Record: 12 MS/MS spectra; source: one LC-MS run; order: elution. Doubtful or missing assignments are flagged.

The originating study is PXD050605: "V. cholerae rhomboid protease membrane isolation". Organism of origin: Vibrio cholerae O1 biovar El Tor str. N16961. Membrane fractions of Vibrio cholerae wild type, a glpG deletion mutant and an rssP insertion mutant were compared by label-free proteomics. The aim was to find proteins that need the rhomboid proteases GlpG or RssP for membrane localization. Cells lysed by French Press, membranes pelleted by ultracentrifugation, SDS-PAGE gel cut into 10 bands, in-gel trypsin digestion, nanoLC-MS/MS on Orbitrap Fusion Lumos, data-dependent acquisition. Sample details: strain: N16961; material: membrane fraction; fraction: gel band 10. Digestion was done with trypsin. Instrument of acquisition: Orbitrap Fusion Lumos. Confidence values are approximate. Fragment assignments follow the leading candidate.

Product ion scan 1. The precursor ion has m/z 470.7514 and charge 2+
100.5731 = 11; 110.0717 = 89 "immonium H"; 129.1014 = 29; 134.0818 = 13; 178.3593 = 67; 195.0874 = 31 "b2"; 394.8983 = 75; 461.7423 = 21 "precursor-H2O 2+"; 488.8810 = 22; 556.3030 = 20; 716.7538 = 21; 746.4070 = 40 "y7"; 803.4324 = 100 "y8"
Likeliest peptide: HGSTQALAR, highly likely
Protein's organism: Vibrio cholerae

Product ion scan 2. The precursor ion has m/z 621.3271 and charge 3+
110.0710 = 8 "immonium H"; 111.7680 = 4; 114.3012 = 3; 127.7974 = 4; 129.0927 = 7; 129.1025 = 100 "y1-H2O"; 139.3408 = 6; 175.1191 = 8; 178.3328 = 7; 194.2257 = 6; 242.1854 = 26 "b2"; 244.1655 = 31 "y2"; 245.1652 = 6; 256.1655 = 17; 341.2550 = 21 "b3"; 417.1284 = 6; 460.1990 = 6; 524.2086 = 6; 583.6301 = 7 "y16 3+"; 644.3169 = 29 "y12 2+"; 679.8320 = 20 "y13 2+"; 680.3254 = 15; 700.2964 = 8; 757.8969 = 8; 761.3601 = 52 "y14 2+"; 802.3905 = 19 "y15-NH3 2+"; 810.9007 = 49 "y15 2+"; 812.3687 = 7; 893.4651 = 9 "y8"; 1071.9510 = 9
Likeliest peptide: LKVYAGAEHNHAAQQPK, highly likely
Protein's organism: Vibrio cholerae

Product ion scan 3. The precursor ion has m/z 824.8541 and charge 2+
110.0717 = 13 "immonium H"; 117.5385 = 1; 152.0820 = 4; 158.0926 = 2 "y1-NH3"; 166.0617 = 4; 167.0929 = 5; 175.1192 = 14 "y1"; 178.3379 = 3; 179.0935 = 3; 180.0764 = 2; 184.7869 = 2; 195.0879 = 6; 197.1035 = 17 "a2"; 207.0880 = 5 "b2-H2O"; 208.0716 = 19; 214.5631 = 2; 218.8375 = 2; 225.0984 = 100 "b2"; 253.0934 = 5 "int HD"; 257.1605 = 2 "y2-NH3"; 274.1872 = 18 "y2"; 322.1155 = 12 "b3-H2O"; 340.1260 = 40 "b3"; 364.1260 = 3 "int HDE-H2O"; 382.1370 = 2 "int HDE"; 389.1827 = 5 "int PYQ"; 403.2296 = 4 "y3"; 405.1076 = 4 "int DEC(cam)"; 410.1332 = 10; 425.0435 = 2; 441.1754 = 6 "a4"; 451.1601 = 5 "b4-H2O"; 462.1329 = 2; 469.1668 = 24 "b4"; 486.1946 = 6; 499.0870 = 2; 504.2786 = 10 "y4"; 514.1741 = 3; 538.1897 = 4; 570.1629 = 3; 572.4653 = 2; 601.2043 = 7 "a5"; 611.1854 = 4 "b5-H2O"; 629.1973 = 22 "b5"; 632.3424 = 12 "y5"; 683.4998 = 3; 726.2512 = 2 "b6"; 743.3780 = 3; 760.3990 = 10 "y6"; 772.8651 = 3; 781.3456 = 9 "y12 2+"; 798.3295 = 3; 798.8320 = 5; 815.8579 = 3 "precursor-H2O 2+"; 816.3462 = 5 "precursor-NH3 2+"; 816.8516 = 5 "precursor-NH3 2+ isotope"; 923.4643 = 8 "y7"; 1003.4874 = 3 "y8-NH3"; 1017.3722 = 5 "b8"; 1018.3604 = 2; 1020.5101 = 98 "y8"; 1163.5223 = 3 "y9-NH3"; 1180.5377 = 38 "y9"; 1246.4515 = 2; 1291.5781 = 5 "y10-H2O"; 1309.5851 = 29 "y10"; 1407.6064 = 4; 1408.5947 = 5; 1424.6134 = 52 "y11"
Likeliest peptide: SHDEC(cam)PYQQTEVR, almost certain
Protein's organism: Vibrio cholerae

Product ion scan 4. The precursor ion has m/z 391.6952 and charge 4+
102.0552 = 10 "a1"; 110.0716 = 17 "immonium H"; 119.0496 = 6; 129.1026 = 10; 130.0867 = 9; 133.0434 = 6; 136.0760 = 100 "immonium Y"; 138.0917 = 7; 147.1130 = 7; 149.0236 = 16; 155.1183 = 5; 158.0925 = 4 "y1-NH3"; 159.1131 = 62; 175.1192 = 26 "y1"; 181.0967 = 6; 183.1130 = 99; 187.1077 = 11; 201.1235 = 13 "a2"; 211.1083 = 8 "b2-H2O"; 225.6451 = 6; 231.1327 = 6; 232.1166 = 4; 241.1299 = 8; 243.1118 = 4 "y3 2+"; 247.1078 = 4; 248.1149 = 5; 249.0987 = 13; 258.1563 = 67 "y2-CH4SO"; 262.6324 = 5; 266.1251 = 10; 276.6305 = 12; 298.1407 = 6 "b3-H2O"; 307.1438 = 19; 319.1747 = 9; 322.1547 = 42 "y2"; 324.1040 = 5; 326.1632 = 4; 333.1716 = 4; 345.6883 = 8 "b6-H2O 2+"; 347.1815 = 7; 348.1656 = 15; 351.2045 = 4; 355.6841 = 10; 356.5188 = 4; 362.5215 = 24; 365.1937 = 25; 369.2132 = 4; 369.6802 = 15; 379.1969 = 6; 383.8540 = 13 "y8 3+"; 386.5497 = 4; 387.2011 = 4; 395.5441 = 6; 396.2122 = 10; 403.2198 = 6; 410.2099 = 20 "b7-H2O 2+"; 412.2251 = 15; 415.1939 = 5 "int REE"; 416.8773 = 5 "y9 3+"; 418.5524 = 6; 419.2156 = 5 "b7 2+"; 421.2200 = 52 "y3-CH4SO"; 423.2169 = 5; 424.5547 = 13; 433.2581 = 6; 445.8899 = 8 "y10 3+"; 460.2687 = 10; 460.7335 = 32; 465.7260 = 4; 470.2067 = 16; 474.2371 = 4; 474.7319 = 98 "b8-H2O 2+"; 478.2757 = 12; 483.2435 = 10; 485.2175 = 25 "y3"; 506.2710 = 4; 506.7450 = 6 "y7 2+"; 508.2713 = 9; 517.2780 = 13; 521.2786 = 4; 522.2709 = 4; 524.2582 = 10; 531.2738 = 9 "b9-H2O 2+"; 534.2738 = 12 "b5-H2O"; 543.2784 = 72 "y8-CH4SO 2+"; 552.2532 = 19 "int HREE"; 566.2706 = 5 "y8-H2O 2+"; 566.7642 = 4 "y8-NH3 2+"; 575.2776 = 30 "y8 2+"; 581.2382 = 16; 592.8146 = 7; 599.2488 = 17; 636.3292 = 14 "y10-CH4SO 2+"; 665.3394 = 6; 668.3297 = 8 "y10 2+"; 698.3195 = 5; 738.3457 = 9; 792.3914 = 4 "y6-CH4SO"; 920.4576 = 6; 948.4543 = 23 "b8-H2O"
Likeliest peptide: EVSVHREEIYM(ox)R, almost certain
Protein's organism: Vibrio cholerae
Likely interfering peptide: QHVIVEYC(cam)K (3+), giving y1 147.11, b2 266.13, y2 307.14, b3 365.19, y3 470.21, b4 478.28, y4 599.25, y5 698.32

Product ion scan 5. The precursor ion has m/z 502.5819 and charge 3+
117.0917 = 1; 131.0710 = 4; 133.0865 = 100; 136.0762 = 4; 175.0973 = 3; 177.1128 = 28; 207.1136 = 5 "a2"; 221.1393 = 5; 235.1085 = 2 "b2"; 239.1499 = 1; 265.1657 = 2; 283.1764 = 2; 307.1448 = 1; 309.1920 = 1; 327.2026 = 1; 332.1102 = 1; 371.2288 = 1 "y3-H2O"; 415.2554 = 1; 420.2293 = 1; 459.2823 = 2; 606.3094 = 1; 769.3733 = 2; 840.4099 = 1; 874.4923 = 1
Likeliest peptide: SFLEGHSEVMELK, about even

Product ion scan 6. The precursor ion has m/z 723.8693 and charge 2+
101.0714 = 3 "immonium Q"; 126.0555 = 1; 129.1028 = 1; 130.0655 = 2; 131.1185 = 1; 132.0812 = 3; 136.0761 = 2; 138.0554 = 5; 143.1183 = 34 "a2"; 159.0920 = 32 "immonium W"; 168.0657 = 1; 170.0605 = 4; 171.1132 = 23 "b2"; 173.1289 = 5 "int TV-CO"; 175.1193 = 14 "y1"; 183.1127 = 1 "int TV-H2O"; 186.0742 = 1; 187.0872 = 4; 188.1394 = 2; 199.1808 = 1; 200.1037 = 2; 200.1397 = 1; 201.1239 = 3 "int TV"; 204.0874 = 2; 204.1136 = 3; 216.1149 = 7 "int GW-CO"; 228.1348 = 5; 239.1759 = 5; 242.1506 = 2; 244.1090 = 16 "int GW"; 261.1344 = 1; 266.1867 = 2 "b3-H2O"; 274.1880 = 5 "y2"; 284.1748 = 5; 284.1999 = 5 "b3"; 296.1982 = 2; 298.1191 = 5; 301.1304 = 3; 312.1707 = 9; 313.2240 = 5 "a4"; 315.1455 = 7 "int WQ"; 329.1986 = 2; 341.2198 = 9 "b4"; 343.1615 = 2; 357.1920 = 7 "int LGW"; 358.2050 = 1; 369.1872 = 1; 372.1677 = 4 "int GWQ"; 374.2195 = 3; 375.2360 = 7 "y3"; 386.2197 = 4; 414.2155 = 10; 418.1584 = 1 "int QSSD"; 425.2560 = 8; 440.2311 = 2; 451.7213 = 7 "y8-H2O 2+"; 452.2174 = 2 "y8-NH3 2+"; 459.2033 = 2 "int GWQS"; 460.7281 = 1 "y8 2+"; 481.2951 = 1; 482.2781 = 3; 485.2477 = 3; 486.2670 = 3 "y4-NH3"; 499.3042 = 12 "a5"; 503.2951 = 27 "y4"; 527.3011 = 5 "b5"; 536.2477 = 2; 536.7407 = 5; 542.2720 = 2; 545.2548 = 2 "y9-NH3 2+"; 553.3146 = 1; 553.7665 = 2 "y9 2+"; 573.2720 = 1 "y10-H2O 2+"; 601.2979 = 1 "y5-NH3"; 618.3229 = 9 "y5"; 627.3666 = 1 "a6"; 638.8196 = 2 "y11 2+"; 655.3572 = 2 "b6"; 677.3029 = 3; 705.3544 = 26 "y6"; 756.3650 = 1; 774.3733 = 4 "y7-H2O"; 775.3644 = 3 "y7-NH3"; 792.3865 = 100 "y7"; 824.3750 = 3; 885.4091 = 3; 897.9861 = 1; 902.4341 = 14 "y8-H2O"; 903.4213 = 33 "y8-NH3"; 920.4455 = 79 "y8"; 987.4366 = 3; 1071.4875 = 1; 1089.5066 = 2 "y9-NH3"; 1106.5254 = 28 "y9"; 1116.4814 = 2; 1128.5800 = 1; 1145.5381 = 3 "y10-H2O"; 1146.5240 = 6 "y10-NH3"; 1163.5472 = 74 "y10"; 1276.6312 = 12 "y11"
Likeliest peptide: GILGWQSSDQTVR, almost certain
Protein's organism: Vibrio cholerae

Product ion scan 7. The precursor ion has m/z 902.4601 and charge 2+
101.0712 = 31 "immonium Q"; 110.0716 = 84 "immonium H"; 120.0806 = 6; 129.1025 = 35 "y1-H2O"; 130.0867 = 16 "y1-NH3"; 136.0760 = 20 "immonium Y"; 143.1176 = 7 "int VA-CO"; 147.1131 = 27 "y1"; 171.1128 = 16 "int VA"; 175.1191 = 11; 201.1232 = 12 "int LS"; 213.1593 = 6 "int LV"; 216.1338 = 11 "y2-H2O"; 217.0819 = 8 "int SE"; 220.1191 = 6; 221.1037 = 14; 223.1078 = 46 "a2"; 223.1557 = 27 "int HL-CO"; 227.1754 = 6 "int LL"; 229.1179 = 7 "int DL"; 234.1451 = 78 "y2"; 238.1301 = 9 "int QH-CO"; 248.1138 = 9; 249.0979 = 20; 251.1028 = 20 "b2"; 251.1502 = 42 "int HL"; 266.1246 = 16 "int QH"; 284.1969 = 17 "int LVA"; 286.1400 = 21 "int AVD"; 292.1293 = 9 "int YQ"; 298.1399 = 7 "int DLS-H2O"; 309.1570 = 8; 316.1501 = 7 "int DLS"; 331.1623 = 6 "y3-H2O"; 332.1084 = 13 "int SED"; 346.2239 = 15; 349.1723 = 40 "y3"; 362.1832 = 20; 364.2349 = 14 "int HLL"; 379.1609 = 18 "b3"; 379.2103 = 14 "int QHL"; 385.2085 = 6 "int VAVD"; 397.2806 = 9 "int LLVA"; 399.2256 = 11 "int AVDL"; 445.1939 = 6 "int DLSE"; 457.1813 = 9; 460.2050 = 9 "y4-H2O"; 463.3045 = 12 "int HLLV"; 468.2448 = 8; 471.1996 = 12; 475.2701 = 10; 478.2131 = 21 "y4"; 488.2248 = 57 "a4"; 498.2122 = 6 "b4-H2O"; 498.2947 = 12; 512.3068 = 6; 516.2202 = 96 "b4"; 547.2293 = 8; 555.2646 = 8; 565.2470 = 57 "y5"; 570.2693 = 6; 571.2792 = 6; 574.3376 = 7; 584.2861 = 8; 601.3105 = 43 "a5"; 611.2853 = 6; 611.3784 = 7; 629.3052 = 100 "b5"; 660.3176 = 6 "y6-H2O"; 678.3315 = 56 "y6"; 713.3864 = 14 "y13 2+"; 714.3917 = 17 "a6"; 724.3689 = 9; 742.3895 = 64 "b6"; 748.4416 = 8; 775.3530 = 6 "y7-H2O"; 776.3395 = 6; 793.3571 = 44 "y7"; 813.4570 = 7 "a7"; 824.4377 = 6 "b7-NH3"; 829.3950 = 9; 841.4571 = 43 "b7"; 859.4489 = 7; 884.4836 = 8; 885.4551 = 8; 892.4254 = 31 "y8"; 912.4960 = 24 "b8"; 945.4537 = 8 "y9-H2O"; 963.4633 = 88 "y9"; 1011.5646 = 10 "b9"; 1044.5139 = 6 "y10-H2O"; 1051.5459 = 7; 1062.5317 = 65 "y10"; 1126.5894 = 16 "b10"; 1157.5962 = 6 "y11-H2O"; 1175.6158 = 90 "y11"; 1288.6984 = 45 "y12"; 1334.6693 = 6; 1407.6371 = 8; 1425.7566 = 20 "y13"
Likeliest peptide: SYQHLLVAVDLSEDSK, almost certain
Protein's organism: Vibrio cholerae

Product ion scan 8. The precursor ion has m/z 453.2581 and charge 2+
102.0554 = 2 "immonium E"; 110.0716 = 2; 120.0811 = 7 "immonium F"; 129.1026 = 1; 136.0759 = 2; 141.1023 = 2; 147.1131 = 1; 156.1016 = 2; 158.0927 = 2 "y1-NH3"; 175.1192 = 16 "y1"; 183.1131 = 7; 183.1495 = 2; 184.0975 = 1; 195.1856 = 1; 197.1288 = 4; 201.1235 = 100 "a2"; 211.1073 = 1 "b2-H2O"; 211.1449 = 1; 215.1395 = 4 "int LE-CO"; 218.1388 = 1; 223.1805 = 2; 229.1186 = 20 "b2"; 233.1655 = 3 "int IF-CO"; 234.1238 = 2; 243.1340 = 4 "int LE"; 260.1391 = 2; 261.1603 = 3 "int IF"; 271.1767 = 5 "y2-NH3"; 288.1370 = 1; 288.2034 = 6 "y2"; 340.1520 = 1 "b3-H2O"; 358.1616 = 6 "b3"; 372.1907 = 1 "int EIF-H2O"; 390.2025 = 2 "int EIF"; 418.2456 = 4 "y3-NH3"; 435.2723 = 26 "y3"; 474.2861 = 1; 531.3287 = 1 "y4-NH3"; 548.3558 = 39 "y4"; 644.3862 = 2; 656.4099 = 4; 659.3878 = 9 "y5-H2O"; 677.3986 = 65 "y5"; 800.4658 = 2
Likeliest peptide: DLEIFIR, almost certain
Protein's organism: Vibrio cholerae

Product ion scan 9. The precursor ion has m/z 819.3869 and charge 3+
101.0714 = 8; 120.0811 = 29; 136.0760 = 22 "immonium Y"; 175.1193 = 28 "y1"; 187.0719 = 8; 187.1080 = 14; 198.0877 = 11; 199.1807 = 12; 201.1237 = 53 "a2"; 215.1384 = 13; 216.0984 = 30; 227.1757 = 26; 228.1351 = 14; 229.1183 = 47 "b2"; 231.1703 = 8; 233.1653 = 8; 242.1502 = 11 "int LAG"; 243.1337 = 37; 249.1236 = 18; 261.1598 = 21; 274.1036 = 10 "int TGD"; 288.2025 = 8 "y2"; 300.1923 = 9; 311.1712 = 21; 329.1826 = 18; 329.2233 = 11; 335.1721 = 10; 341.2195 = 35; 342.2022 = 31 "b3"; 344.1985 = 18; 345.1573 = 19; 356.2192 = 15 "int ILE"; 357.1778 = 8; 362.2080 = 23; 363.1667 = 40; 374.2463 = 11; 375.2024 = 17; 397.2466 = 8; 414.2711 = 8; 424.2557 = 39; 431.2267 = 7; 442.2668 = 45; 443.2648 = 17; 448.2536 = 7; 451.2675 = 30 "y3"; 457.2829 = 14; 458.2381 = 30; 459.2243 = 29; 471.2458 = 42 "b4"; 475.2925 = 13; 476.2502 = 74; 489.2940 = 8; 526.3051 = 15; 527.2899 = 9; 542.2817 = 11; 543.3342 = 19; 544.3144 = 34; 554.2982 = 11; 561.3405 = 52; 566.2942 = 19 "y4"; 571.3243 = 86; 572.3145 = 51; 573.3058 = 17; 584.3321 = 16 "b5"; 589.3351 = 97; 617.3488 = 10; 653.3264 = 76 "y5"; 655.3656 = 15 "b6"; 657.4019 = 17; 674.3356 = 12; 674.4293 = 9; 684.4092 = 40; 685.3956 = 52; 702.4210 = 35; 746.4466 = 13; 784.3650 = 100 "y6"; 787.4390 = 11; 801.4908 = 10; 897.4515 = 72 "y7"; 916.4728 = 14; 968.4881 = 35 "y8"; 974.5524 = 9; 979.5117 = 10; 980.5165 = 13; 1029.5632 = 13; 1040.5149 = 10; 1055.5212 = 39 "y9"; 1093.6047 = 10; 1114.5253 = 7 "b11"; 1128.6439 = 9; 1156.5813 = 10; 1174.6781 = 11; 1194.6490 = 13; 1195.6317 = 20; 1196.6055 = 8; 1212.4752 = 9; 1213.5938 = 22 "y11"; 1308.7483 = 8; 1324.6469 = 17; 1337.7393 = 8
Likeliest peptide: DILELAGETGDEGTSALMSDYIR, almost certain
Protein's organism: Vibrio cholerae

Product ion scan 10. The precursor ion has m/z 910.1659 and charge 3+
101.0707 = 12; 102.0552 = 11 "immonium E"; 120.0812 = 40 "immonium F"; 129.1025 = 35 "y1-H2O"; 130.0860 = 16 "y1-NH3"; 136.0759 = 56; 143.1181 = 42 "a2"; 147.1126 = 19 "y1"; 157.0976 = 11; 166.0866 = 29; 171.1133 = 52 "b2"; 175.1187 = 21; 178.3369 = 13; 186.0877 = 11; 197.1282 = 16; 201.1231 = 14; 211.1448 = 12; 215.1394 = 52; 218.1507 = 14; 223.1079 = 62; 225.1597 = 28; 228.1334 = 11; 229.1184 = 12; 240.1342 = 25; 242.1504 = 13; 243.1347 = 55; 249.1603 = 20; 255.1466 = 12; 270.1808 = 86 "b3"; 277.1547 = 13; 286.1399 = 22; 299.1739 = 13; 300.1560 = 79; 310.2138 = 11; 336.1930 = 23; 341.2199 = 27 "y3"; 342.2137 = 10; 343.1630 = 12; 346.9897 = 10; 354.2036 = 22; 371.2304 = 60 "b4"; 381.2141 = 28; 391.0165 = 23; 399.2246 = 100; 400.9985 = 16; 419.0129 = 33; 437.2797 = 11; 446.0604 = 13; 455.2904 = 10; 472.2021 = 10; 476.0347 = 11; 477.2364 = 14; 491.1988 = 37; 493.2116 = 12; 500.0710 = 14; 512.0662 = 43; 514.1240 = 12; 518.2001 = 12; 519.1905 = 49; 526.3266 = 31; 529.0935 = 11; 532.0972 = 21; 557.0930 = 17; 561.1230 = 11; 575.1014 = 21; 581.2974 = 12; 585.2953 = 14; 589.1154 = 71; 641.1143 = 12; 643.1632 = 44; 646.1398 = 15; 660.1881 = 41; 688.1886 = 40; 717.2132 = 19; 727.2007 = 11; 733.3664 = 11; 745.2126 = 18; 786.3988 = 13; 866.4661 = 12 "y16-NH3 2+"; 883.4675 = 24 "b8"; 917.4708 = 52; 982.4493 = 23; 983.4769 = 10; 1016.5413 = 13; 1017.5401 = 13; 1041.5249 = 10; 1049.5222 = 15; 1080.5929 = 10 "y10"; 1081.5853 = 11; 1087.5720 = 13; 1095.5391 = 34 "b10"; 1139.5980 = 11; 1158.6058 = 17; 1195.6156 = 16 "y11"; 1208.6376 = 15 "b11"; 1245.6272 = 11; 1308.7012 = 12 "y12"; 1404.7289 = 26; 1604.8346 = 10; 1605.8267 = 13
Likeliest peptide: AVVTHDFLPDLVILDPDLVSEVPPK, highly likely
Protein's organism: Vibrio cholerae
Likely interfering peptide: YLEALGVQAGQLSIVSYGEEKPLVLGQSEEAYAK (4+), giving y2 218.15, b2 277.15, y3 381.21, b4 477.24, y9 982.45, y13 1404.73

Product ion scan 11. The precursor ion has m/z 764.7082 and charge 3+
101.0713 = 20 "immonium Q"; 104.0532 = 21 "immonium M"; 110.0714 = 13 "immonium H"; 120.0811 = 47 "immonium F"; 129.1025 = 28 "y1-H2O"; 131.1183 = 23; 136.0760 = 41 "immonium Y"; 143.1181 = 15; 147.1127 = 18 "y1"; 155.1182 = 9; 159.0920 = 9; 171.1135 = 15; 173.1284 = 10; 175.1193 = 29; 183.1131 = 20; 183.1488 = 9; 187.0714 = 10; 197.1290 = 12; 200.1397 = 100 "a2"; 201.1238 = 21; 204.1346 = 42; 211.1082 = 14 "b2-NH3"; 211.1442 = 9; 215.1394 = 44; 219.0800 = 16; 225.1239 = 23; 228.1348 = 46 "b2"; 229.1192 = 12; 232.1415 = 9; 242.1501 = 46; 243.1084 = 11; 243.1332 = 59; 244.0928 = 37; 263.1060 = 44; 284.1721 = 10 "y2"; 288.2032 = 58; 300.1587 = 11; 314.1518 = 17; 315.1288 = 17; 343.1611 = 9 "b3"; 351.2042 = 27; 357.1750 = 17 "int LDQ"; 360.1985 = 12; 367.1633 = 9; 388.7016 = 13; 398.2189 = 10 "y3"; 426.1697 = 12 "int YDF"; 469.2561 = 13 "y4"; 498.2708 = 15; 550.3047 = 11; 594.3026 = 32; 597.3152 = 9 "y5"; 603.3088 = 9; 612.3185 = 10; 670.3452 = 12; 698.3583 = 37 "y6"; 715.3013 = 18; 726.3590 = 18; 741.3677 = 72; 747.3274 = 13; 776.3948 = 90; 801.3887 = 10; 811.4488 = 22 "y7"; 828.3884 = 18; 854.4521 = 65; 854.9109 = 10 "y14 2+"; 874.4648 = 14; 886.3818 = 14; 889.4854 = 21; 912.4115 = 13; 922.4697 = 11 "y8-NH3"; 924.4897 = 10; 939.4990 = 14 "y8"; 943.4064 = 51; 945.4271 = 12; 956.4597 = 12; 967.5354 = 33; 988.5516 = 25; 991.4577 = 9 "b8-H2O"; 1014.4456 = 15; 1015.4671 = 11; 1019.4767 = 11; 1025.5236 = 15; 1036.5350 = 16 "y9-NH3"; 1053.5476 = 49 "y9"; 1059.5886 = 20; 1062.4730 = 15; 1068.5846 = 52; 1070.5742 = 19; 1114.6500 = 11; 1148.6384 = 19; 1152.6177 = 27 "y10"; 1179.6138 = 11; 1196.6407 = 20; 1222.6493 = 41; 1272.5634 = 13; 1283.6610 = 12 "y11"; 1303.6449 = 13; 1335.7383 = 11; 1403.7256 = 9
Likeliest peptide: NLDQLYDFMVNQITQANHK, almost certain
Protein's organism: Vibrio cholerae
Likely interfering peptide: LEIGEQMM(ox)ASGNAGC(cam)NNFFGK (3+), giving y2 204.13, b2 243.13, y3 351.20, y4 498.27, y5 612.32, b6 670.35, y6 726.36, b7 801.39, y8 943.41, y9 1014.45

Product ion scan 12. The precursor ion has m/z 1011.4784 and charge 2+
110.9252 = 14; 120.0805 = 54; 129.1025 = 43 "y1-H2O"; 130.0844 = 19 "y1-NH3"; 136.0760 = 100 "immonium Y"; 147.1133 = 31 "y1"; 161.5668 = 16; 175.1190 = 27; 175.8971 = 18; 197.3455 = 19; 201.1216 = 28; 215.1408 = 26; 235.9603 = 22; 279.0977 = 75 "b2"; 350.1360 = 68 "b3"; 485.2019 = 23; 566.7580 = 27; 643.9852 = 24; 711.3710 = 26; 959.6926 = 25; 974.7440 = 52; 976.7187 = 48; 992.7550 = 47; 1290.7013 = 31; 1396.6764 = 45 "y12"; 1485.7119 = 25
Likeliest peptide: YDAYIDASLNWYADLTK, highly likely
Protein's organism: Vibrio cholerae